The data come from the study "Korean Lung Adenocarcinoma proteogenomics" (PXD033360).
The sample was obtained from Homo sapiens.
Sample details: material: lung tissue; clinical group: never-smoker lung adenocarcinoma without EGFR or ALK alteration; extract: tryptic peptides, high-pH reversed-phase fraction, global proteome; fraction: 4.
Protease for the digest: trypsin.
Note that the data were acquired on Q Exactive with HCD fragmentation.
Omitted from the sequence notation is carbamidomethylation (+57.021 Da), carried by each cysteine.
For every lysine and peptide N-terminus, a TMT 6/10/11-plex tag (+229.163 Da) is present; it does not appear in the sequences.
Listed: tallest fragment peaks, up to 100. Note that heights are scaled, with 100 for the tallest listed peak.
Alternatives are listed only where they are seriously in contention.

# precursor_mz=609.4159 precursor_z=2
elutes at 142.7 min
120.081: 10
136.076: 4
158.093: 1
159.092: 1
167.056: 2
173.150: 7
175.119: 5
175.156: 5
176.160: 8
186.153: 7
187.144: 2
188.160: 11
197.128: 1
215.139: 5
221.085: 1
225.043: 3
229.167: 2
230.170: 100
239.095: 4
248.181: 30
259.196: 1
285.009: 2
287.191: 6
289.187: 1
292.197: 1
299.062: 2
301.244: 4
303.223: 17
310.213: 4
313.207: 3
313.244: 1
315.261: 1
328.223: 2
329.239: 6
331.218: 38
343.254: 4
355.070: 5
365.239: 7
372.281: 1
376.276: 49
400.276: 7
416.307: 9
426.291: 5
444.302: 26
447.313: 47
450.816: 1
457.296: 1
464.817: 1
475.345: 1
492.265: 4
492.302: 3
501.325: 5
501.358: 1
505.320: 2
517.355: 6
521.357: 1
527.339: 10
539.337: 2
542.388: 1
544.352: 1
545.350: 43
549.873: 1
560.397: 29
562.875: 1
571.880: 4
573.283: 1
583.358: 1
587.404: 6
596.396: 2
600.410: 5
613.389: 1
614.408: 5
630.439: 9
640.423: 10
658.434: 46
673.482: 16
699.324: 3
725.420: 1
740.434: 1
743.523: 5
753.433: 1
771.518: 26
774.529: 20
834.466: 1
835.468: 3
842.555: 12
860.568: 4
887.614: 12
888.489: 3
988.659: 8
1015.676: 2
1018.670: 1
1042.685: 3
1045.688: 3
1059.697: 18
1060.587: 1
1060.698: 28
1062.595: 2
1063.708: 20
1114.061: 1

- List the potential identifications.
  TLTLIAK
Confidence: confident

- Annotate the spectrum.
  internal LT-CO	187.144
internal LT-H2O	197.128
internal LT	215.139
whole tag	230.170
a(1)	303.223
internal LTL-H2O	310.213
internal LTL	328.223
b(1)	331.218
y(1)	376.276
a(2)	416.307
b(2)-H2O	426.291
b(2)	444.302
y(2)	447.313
a(3)	517.355
b(3)-H2O	527.339
y(3)-H2O	542.388
b(3)	545.350
y(3)	560.397
precursor-H2O++	600.410
a(4)	630.439
b(4)-H2O	640.423
b(4)	658.434
y(4)	673.482
a(5)	743.523
b(5)	771.518
y(5)	774.529
b(6)	842.555
y(6)	887.614